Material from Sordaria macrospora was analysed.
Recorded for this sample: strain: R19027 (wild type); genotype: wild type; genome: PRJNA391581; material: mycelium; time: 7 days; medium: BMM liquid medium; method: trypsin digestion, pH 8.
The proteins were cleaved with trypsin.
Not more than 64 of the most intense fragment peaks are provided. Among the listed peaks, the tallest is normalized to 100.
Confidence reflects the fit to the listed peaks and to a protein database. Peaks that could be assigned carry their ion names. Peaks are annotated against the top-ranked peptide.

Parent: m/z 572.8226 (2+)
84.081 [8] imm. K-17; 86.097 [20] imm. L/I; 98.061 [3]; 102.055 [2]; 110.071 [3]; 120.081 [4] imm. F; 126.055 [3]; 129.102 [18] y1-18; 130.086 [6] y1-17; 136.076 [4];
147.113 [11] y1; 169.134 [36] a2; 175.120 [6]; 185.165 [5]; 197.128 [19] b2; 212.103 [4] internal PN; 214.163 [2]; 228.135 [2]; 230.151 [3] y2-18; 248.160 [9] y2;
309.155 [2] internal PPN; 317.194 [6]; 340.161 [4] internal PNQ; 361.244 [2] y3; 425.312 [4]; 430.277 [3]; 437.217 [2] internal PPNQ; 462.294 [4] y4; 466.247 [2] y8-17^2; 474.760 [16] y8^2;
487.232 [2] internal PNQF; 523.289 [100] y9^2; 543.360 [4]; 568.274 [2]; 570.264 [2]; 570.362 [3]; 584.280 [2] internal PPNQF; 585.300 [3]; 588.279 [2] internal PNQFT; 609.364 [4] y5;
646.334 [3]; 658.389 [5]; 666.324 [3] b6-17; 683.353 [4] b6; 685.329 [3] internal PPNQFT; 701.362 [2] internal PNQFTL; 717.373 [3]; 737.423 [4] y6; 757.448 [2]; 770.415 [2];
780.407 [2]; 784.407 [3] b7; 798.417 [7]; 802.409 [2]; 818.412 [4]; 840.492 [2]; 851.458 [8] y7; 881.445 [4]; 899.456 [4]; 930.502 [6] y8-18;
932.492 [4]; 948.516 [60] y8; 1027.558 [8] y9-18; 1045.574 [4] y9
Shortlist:
  VPPNQFTLTK (0.99)
Mods: none | Chemical formula: C53H85N13O15 | Explained intensity: 79% | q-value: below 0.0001 | Protein's organism: Sordaria macrospora | Measured neutral mass: 1143.631 Da